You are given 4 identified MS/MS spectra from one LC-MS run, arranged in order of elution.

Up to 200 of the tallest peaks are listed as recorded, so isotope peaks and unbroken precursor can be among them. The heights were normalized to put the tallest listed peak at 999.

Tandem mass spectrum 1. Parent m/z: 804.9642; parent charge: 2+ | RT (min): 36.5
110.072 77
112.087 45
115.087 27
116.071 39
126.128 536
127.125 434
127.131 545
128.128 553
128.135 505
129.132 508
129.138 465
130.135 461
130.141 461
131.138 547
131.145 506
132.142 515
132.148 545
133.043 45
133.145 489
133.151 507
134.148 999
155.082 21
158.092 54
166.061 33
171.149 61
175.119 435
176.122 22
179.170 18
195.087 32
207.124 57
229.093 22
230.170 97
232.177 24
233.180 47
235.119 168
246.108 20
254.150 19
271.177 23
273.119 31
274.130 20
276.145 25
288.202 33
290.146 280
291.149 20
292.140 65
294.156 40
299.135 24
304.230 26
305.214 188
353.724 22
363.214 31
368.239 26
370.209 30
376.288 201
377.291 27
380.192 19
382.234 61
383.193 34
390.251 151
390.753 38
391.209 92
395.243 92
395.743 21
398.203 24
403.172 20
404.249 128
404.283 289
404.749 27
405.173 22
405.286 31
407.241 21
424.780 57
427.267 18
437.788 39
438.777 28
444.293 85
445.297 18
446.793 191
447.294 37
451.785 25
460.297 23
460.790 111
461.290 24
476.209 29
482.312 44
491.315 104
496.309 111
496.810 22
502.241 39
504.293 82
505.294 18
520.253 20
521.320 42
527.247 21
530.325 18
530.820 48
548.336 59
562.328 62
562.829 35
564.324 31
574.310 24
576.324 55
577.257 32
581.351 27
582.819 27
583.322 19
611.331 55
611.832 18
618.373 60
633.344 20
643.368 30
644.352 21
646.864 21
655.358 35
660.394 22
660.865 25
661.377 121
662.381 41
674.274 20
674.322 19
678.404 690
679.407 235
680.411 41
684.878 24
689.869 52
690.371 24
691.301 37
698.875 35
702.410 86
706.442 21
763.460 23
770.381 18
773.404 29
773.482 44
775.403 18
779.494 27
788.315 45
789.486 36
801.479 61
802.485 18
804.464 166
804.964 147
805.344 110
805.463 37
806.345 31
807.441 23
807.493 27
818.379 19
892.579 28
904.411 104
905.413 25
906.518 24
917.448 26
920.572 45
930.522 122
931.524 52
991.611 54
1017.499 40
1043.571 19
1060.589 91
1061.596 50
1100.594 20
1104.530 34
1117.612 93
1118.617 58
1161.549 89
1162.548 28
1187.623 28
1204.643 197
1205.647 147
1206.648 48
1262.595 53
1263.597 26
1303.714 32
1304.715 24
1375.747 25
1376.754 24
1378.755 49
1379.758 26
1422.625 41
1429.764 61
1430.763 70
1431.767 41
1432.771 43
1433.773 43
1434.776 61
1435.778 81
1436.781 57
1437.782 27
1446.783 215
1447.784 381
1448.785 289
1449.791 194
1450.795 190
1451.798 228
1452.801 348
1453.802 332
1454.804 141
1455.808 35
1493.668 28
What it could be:
  (+304.21)-VSGPGVEPHGVLR picked at isotope +1 [firm]
Molecular formula: C65[13C]7H119N19[15N]2O20
Assigned peaks:
mz,ion
175.12,y1
288.20,y2
444.29,y4
581.35,y5
678.40,y6
807.44,y7
906.52,y8
1060.59,y10
1117.61,y11
1204.64,y12
404.28,b1
491.32,b2
548.34,b3
702.41,b5
801.48,b6
930.52,b7
582.82,b9 2+
611.33,b10 2+
660.87,b11 2+
158.09,y1-NH3
271.18,y2-NH3
427.27,y4-NH3
564.32,y5-NH3
661.38,y6-NH3
1043.57,y10-NH3
1100.59,y11-NH3
1187.62,y12-NH3
530.33,b3-H2O
376.29,a1
773.48,a6
804.46,precursor 2+
254.15,int PGV
292.14,int PHG
294.16,int HGV
299.14,int SGPG
383.19,int PGVE
391.21,int PHGV
407.24,int HGVL
504.29,int PHGVL
110.07,imm. H
112.09,imm. R-NH3
305.21,cleaved tag
126.13,reporter
127.13,reporter
127.13,reporter
128.13,reporter
128.14,reporter
129.13,reporter
129.14,reporter
130.14,reporter
130.14,reporter
131.14,reporter
131.15,reporter
132.14,reporter
132.15,reporter
133.15,reporter
133.15,reporter
134.15,reporter
176.12,y1 13C
377.29,a1 13C
405.29,b1 13C
445.30,y4 13C
505.29,int PHGVL 13C
583.32,b9 2+ 13C
611.83,b10 2+ 13C
662.38,y6-NH3 13C
679.41,y6 13C
680.41,y6 13C2
802.49,b6 13C
804.96,precursor 2+ 13C
805.46,precursor 2+ 13C2
931.52,b7 13C
1061.60,y10 13C
1118.62,y11 13C
1205.65,y12 13C
1206.65,y12 13C2

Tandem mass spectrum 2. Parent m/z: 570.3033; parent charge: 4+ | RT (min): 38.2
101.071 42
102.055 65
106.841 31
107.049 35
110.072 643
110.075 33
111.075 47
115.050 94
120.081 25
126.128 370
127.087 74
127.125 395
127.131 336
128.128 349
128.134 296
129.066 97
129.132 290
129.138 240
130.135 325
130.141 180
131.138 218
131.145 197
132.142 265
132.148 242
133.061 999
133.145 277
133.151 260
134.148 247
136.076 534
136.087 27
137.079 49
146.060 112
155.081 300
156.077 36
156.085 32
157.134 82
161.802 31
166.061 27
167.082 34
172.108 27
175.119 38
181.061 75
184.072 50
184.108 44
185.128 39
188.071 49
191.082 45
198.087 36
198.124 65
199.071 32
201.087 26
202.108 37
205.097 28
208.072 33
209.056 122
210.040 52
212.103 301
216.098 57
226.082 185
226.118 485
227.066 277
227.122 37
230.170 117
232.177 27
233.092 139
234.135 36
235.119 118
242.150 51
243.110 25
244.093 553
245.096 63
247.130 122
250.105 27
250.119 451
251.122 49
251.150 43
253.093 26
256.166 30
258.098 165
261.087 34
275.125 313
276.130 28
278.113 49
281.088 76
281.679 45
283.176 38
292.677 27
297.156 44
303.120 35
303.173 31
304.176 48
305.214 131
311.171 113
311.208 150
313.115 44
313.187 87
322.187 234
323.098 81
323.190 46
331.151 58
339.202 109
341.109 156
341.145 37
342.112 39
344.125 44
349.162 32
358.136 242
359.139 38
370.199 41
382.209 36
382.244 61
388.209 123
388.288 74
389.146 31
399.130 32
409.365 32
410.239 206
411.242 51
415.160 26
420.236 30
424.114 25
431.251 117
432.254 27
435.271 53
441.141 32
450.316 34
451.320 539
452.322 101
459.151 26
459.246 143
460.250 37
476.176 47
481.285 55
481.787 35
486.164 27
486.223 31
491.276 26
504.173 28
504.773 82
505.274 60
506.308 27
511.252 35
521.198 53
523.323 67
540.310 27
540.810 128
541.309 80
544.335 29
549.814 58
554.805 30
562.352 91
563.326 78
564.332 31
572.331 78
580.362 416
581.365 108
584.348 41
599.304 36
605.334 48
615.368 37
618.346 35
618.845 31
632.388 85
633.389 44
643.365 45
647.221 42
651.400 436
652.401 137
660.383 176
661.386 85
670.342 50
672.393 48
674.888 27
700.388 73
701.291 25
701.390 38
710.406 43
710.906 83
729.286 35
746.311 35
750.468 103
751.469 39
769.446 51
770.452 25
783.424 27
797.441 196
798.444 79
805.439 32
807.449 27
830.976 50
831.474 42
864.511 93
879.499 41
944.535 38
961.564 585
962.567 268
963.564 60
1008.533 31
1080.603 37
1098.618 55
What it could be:
  DQNYPGAIAIHHPNVAEK(+304.21) [firm]
Molecular formula: C95[13C]7H157N27[15N]2O30
Assigned peaks:
mz,ion
451.32,y1
580.36,y2
651.40,y3
750.47,y4
864.51,y5
961.56,y6
481.29,y6 2+
1098.62,y7
549.81,y7 2+
618.35,y8 2+
674.89,y9 2+
710.41,y10 2+
830.98,y13 2+
879.50,y14 2+
244.09,b2
358.14,b3
521.20,b4
746.31,b7
562.35,y2-H2O
281.68,y2-H2O 2+
633.39,y3-H2O
944.54,y6-NH3
1080.60,y7-H2O
540.81,y7-H2O 2+
226.08,b2-H2O
227.07,b2-NH3
341.11,b3-NH3
504.17,b4-NH3
729.29,b7-NH3
216.10,a2
127.09,int PG-CO
129.07,int GA
155.08,int PG
157.13,int AI-CO
184.11,int PN-CO
185.13,int AI
201.09,int AE
212.10,int PN
226.12,int PGA
235.12,int HP
242.15,int GAI
243.11,int QN
247.13,int HH-CO
250.12,int NY-CO
251.15,int IH
256.17,int AIA
275.13,int HH
278.11,int NY
311.17,int PNV
313.19,int GAIA
322.19,int AIH
339.20,int PGAI
349.16,int HPN
382.21,int PNVA
388.21,int IHH
410.24,int PGAIA
435.27,int IAIH
459.25,int AIHH
486.22,int HHPN
511.25,int PNVAE
523.32,int PGAIAI
101.07,imm. Q
102.06,imm. E
110.07,imm. H
136.08,imm. Y
305.21,cleaved tag
126.13,reporter
127.13,reporter
127.13,reporter
128.13,reporter
128.13,reporter
129.13,reporter
129.14,reporter
130.14,reporter
130.14,reporter
131.14,reporter
131.15,reporter
132.14,reporter
132.15,reporter
133.15,reporter
133.15,reporter
134.15,reporter
111.08,imm. H 13C
137.08,imm. Y 13C
156.09,int PG 13C
227.12,int PGA 13C
245.10,b2 13C
251.12,int NY-CO 13C
276.13,int HH 13C
323.19,int AIH 13C
342.11,b3-NH3 13C
359.14,b3 13C
411.24,int PGAIA 13C
452.32,y1 13C
460.25,int AIHH 13C
481.79,y6 2+ 13C
541.31,y7-H2O 2+ 13C
581.37,y2 13C
618.85,y8 2+ 13C
652.40,y3 13C
751.47,y4 13C
831.47,y13 2+ 13C
962.57,y6 13C
963.56,y6 13C2

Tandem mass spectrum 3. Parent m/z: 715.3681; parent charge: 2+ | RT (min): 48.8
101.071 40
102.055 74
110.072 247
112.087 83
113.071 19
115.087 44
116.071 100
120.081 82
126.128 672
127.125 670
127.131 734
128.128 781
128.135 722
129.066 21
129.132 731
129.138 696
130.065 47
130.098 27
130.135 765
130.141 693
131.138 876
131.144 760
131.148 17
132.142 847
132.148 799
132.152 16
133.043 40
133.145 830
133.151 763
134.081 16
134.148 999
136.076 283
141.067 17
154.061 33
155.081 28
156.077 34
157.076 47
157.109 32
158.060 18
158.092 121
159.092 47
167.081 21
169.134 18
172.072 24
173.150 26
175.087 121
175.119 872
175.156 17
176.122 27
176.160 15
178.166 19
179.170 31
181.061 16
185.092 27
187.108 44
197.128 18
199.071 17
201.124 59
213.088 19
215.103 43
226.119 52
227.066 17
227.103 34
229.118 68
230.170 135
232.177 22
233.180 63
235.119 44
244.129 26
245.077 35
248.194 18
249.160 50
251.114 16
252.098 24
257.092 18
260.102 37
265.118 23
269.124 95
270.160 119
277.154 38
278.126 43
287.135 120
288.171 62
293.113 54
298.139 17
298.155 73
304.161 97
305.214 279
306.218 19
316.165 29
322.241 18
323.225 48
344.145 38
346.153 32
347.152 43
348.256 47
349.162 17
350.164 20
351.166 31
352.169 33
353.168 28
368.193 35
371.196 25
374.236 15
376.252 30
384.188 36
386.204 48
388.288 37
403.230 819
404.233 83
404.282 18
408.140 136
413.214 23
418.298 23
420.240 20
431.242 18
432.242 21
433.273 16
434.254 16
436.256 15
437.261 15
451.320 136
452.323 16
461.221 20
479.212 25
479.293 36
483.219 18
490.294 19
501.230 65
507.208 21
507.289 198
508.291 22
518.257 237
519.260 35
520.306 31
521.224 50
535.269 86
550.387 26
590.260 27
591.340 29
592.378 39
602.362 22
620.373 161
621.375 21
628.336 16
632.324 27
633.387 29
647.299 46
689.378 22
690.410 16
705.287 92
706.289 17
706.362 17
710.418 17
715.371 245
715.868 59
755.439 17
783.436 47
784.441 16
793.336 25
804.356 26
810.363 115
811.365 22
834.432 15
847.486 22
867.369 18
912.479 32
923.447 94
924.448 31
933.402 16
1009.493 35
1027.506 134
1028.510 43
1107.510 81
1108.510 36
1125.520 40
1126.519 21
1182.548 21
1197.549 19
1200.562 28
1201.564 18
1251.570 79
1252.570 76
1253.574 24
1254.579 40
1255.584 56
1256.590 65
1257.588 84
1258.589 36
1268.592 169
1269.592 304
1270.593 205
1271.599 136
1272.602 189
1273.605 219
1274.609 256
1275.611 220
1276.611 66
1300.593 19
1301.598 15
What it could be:
  (+304.21)-W(+15.99)IYEDVER [good]
Molecular formula: C59[13C]7H97N13[15N]2O20
Assigned peaks:
mz,ion
175.12,y1
304.16,y2
403.23,y3
518.26,y4
647.30,y5
810.36,y6
923.45,y7
507.29,b1
620.37,b2
783.44,b3
912.48,b4
1027.51,b5
157.11,y1-H2O
158.09,y1-NH3
287.14,y2-NH3
386.20,y3-NH3
501.23,y4-NH3
793.34,y6-NH3
602.36,b2-H2O
1009.49,b5-H2O
479.29,a1
592.38,a2
755.44,a3
706.36,precursor-H2O 2+
715.37,precursor 2+
187.11,int DV-CO
201.12,int VE-CO
215.10,int DV
227.07,int ED-H2O
229.12,int VE
245.08,int ED
249.16,int IY-CO
265.12,int YE-CO
277.15,int IY
293.11,int YE
344.15,int EDV
408.14,int YED
507.21,int YEDV
521.22,int IYED
102.06,imm. E
112.09,imm. R-NH3
136.08,imm. Y
159.09,imm. W
305.21,cleaved tag
126.13,reporter
127.13,reporter
127.13,reporter
128.13,reporter
128.14,reporter
129.13,reporter
129.14,reporter
130.14,reporter
130.14,reporter
131.14,reporter
131.14,reporter
131.15,reporter
132.14,reporter
132.15,reporter
132.15,reporter
133.15,reporter
133.15,reporter
134.15,reporter
176.12,y1 13C
306.22,cleaved tag 13C
404.23,y3 13C
508.29,b1 13C
519.26,y4 13C
621.38,b2 13C
715.87,precursor 2+ 13C
784.44,b3 13C
811.37,y6 13C
924.45,y7 13C
1028.51,b5 13C

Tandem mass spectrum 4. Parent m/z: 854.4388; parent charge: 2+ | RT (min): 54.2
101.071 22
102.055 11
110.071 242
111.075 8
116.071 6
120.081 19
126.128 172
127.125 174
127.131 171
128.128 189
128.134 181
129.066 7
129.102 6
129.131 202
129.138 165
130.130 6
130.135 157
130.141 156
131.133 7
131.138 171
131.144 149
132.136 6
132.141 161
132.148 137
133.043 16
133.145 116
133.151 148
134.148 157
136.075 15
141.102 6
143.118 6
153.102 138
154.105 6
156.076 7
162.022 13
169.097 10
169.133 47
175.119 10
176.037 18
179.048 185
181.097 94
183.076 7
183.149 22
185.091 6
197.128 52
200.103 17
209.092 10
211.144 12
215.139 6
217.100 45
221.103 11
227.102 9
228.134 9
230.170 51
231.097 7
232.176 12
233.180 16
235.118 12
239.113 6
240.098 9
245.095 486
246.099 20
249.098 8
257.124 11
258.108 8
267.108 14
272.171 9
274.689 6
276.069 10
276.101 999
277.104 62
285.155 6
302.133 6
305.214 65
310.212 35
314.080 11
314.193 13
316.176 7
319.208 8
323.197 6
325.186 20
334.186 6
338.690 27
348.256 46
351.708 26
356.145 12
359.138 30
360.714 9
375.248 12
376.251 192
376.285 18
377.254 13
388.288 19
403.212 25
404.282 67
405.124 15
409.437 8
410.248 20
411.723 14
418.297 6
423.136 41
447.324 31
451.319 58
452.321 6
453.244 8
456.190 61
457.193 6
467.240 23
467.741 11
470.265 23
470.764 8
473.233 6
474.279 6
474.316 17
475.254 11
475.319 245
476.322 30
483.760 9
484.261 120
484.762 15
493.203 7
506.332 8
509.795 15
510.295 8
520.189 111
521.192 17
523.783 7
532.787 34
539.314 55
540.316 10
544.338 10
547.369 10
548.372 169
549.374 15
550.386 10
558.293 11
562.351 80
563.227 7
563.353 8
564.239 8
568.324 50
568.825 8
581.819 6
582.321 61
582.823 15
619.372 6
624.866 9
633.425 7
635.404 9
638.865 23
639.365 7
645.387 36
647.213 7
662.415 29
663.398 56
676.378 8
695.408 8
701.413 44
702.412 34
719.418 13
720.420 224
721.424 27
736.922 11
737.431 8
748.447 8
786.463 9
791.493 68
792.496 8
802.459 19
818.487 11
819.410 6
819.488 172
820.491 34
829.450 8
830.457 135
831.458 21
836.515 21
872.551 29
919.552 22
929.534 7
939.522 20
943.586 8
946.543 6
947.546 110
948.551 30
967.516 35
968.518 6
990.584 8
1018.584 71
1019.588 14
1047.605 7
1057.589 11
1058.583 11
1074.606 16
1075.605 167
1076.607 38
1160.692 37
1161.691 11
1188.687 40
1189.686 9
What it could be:
  (+304.21)-AVSTGVQAGIPM(+15.99)PC(+57.02) [firm]
Molecular formula: C66[13C]7H123N17[15N]2O23S2
Assigned peaks:
mz,ion
179.05,y1
276.10,y2
423.14,y3
520.19,y4
376.25,b1
475.32,b2
562.35,b3
663.40,b4
720.42,b5
819.49,b6
947.55,b7
1018.58,b8
1075.61,b9
1188.69,b10
359.14,y3-CH4SO
405.12,y3-H2O
456.19,y4-CH4SO
544.34,b3-H2O
645.39,b4-H2O
929.53,b7-H2O
1057.59,b9-H2O
348.26,a1
447.32,a2
635.40,a4
791.49,a6
919.55,a7
990.58,a8
1047.61,a9
1160.69,a10
129.07,int AG
183.15,int IP-CO
200.10,int QA
211.14,int IP
217.10,int PM(+15.99)-CO
228.13,int VQ
245.10,int PM(+15.99)
257.12,int QAG
285.16,int GVQ
101.07,imm. Q
133.04,imm. C(cam)
305.21,cleaved tag
126.13,reporter
127.13,reporter
127.13,reporter
128.13,reporter
128.13,reporter
129.13,reporter
129.14,reporter
130.13,reporter
130.14,reporter
130.14,reporter
131.13,reporter
131.14,reporter
131.14,reporter
132.14,reporter
132.14,reporter
132.15,reporter
133.15,reporter
133.15,reporter
134.15,reporter
246.10,int PM(+15.99) 13C
277.10,y2 13C
377.25,b1 13C
457.19,y4-CH4SO 13C
476.32,b2 13C
521.19,y4 13C
563.35,b3 13C
721.42,b5 13C
792.50,a6 13C
820.49,b6 13C
948.55,b7 13C
1019.59,b8 13C
1076.61,b9 13C
1161.69,a10 13C
1189.69,b10 13C

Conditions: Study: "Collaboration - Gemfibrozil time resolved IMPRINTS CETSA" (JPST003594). The analysed material came from Homo sapiens. Sample details: strain: PC3; fraction: 8. enzyme=trypsin. Which instrument and fragmentation? Q Exactive and HCD.